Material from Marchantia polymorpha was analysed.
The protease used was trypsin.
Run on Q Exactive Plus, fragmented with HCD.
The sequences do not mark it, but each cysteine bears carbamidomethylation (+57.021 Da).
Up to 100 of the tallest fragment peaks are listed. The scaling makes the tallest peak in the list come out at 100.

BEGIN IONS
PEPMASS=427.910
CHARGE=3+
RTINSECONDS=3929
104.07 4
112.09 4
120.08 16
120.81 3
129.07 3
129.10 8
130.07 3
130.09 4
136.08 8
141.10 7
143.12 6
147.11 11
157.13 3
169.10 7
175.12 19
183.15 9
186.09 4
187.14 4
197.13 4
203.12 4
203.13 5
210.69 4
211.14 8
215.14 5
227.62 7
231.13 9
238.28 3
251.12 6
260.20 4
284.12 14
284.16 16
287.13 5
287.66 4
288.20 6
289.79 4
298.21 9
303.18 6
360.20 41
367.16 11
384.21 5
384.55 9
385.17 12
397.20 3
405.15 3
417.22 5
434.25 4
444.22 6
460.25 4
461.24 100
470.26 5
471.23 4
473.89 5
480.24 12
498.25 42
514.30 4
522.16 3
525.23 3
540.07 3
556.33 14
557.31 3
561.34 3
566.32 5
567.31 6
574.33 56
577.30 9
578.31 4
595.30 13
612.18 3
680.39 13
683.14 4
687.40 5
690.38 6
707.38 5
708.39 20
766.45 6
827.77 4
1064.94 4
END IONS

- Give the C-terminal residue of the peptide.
  R, arginine.

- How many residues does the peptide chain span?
  Length: 12 residues.

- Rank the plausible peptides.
    LPADTPLLTGQR 98%

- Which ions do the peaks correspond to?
  175.12 y1 +R
303.18 y2 +Q
360.20 y3 +G
461.24 y4 +T
231.13 y4 2+
574.33 y5 +L
211.14 b2 +LP
397.20 b4 +AD
498.25 b5 +T
595.30 b6 +P
708.39 b7 +L
444.22 y4-NH3
766.45 y7-H2O
434.25 y8-H2O 2+
480.24 b5-H2O
577.30 b6-H2O
690.38 b7-H2O
183.15 a2
567.31 a6
680.39 a7
141.10 internal PA-CO
169.10 internal PA
186.09 internal GQ
187.14 internal LT-CO
197.13 internal LT-H2O
215.14 internal LT
284.12 internal PAD
287.13 internal TGQ
385.17 internal PADT
112.09 immonium R-NH3

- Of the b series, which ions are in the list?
  b2, b4, b5, b6 and b7.